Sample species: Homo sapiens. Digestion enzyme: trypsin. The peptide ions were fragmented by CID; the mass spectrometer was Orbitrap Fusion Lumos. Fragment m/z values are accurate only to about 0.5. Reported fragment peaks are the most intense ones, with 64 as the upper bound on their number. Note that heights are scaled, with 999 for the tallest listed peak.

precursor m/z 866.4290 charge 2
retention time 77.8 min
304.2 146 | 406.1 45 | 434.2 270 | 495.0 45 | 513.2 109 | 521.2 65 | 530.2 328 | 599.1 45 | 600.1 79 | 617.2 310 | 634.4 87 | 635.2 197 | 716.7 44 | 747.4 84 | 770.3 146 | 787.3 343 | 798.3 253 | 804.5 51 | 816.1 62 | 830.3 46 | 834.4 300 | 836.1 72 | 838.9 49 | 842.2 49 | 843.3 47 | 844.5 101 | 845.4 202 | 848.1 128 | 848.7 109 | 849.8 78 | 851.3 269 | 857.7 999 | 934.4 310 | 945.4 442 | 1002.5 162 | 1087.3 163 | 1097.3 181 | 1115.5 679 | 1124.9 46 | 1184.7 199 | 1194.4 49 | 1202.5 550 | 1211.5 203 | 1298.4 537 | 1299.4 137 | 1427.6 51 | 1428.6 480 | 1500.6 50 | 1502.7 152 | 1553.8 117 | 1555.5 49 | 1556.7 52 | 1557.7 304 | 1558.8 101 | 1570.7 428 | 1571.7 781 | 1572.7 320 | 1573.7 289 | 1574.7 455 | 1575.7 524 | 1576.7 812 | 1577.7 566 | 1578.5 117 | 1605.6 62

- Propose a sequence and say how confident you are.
  [TMTpro]-ESNYFGLSPEER (0.99)

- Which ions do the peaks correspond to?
  304.2 [y2]; 406.1 [a1]; 434.2 [b1]; 513.2 [y4-NH3]; 521.2 [b2]; 530.2 [y4]; 599.1 [y5-H2O]; 600.1 [y5-NH3]; 617.2 [y5]; 635.2 [b3]; 770.3 [a4 or y7-NH3]; 787.3 [y7]; 798.3 [b4]; 857.7 [prec-H2O++]; 934.4 [y8]; 945.4 [b5]; 1002.5 [b6]; 1115.5 [b7]; 1184.7 [b8-H2O]; 1194.4 [y10-NH3]; 1202.5 [b8]; 1211.5 [y10]; 1298.4 [y11]; 1299.4 [y11 iso1]; 1428.6 [b10]; 1557.7 [b11]; 1558.8 [b11 iso1]